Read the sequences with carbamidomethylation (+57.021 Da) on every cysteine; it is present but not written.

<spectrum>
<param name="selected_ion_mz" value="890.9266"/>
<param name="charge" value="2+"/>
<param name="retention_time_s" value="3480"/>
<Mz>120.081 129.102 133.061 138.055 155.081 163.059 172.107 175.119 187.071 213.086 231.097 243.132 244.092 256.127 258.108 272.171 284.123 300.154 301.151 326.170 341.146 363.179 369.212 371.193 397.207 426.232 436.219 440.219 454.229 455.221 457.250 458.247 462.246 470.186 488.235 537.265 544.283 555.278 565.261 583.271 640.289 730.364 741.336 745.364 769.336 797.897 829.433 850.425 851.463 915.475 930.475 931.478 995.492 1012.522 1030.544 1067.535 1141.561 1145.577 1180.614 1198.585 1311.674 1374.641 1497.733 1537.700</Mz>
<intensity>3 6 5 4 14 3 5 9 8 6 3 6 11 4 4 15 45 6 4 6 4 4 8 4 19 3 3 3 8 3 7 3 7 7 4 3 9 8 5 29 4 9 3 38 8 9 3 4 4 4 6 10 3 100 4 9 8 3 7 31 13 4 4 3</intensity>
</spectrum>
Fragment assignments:
ion	m/z
y10	1012.522
b3	284.123
y7	745.364
y12	1198.585
b6	583.271
PGEL internal	397.207
PG internal	155.081
y13	1311.674
y1	175.119
y16(2+)	797.897
b2	187.071
PGELG internal	454.229
a6	555.278
b8	769.336
y11	1141.561
y4	462.246
b5	470.186
EL internal	243.132
GEL internal	300.154
b6-H2O	565.261
a3	256.127
b4	341.146
y9	915.475
y3	363.179
y15	1497.733
b7	640.289
y10-NH3	995.492
a8	741.336
Proposed sequence: GEPGELGEPGLPGEVGMR
Probability: 99%
Share of listed intensity explained: 68%; Source protein: Collagen, type XXII, alpha 1 (Col22a1, E9Q7P1); Protein's organism: Mus musculus; Precursor neutral mass: 1779.839 Da

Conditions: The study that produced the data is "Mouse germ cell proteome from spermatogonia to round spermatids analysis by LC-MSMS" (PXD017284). The sample analysed here came from Mus musculus. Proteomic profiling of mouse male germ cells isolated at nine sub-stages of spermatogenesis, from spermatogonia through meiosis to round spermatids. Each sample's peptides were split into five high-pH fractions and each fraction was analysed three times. Sample conditions: material: male germ cells; time: round spermatids; fraction: fraction 1. Proteolysis was carried out with trypsin. MS instrument: Q Exactive HF | fragmentation: HCD.